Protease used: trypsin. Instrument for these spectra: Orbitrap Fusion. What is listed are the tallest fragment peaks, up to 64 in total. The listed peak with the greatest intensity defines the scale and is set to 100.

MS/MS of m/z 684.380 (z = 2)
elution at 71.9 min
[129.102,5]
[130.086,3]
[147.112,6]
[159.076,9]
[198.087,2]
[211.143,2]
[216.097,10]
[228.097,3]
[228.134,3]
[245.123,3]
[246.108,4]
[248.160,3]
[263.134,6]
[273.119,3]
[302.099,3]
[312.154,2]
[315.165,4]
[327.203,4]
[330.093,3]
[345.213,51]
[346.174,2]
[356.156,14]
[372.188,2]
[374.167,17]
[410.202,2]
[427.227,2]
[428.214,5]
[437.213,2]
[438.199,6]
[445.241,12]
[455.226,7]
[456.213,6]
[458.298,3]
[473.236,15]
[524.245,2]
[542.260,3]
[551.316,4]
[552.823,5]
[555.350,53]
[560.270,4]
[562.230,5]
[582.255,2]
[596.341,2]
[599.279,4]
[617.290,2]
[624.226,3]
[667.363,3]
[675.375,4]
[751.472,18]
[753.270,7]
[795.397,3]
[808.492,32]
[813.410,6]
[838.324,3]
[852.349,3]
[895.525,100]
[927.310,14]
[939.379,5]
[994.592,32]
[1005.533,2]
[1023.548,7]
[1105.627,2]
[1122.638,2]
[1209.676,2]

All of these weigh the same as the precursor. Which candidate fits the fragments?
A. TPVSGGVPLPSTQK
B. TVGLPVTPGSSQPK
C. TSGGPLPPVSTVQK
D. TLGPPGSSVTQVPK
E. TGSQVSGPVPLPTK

E, which is TGSQVSGPVPLPTK.

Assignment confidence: 0.99
Matched peaks: {"129.102": "y1-H2O", "130.086": "y1-NH3", "147.112": "y1", "159.076": "b2", "198.087": "int. SQ-H2O", "211.143": "int. PL", "216.097": "int. SQ", "228.097": "b3-H2O", "228.134": "int. QV", "246.108": "b3", "248.160": "y2", "273.119": "int. GSQ", "315.165": "int. SQV", "327.203": "y3-H2O", "345.213": "y3", "346.174": "a4", "356.156": "b4-H2O", "372.188": "int. GSQV", "374.167": "b4", "445.241": "a5", "455.226": "b5-H2O", "456.213": "b5-NH3", "458.298": "y4", "473.236": "b5", "542.260": "b6-H2O", "552.823": "y11-H2O++", "555.350": "y5", "560.270": "b6", "596.341": "y12-H2O++", "599.279": "b7-H2O", "617.290": "b7", "675.375": "p-H2O++", "751.472": "y7", "795.397": "b9-H2O", "808.492": "y8", "813.410": "b9", "895.525": "y9", "994.592": "y10", "1005.533": "b11-H2O", "1023.548": "b11", "1105.627": "y11-NH3", "1209.676": "y12"}